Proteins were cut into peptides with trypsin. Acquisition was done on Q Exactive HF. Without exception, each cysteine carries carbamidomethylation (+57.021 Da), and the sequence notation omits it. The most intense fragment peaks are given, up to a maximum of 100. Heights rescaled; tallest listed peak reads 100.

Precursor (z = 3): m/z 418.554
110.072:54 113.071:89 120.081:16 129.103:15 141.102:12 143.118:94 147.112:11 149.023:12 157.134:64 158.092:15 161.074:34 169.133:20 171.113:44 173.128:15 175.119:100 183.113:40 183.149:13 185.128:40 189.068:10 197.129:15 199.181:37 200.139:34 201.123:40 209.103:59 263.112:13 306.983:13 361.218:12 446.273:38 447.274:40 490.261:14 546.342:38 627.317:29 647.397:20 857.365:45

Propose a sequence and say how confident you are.
VALIDDHESVR 99%

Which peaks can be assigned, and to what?
175.12 y1; 361.22 y3; 490.26 y4; 627.32 y5; 857.37 y7; 171.11 b2; 158.09 y1-NH3; 143.12 a2; 110.07 H immonium